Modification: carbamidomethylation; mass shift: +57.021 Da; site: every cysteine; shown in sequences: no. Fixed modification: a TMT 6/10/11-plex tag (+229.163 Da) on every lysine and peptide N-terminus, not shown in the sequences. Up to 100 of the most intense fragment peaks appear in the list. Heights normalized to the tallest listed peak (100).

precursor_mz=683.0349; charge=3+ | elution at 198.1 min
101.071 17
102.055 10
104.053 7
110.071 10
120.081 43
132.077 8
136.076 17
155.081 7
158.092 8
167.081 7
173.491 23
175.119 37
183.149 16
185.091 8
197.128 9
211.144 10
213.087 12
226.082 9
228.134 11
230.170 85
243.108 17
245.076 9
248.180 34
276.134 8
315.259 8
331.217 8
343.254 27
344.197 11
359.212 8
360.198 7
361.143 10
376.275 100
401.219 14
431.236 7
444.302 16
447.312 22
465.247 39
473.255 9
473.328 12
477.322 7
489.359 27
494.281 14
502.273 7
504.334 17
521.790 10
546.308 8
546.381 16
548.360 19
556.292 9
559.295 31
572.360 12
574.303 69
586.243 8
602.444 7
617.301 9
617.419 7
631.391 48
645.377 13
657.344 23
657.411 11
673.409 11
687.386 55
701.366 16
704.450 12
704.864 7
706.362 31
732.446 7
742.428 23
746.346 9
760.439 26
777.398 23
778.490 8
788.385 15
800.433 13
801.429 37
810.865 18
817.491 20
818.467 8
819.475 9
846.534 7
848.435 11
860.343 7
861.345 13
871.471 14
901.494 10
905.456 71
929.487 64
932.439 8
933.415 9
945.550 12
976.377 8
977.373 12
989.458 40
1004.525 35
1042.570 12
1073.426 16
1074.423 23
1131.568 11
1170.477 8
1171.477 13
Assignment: TYYMSGGLQSVPIVFR, near certain, 98%
Theoretical neutral mass: 2046.0811 Da; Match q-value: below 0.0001; Taxon: Sus scrofa; Order taken from the database: S5-G6, S10-V11, P12-F15
Fragment ions:
175.119	y1+
631.391	y5+
817.491	y7+
945.550	y8+
331.217	b1+
494.281	b2+
657.344	b3+
788.385	b4+
932.439	b6+
989.458	b7+
158.092	y1-NH3+
101.071	Q immonium
104.053	M immonium
120.081	F immonium
136.076	Y immonium
230.170	intact tag
Probable second peptide in the scan: ENTLNQLVGAAFGAAGQR, 3+, precursor 682.70. Ions: y3+ 360.198, y4+ 431.236, b2+ 473.255, y5+ 502.273, y6+ 559.295, b3+ 574.303, b4+ 687.386, y7+ 706.362, y8+ 777.398, b5+ 801.429, y9+ 848.435, y10+ 905.456, b6+ 929.487, y11+ 1004.525, b7+ 1042.570

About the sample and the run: Source species: Sus scrofa domesticus. Experimental condition: strain: Large White; material: myocardial tissue. Proteins were proteolysed with trypsin. Instrument = Orbitrap Fusion; fragmentation = HCD.